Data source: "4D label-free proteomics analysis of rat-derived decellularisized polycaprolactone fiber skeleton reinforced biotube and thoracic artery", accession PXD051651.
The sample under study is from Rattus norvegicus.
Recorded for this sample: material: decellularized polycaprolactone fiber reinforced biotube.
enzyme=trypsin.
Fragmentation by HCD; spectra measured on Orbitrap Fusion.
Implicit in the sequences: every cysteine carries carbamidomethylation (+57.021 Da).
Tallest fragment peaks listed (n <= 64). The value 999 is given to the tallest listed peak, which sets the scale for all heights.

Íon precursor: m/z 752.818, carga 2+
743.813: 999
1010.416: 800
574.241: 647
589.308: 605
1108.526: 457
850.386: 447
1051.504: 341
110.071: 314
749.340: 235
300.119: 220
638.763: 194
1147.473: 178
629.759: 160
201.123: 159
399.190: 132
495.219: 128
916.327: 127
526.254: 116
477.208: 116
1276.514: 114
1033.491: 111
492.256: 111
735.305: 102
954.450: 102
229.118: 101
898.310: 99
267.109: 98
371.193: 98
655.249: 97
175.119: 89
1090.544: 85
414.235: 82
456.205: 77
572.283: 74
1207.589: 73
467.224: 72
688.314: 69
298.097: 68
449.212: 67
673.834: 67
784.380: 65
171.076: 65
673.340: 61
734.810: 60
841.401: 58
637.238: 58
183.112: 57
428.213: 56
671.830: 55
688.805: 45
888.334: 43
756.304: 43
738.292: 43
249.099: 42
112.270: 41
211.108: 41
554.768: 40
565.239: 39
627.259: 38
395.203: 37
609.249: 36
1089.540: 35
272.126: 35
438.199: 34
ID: EVEHCTCPPGYR [0.99]
PTMs: only the fixed ones | Chemical formula: C62H93N19O21S2 | Intensity explained: 68% | Cleavages seen: 9 of 11 | Protein: Heparan sulfate proteoglycan 2 (Hspg2, F1LTJ5) | Organism: Rattus norvegicus | Measured neutral mass: 1503.621 Da
Fragment annotation: 175.119 -> y1 | 395.203 -> y3 | 492.256 -> y4 | 589.308 -> y5 | 749.340 -> y6 | 850.386 -> y7 | 1010.416 -> y8 | 1147.473 -> y9 | 574.241 -> y9^2 | 1276.514 -> y10 | 638.763 -> y10^2 | 229.118 -> b2 | 495.219 -> b4 | 655.249 -> b5 | 756.304 -> b6 | 916.327 -> b7 | 572.283 -> y5-17 | 565.239 -> y9-18^2 | 629.759 -> y10-18^2 | 211.108 -> b2-18 | 477.208 -> b4-18 | 637.238 -> b5-18 | 738.292 -> b6-18 | 898.310 -> b7-18 | 201.123 -> a2 | 467.224 -> a4 | 888.334 -> a7 | 743.813 -> parent-18^2 | 249.099 -> int. EH-18 | 267.109 -> int. EH | 298.097 -> int. HC | 110.071 -> imm(H)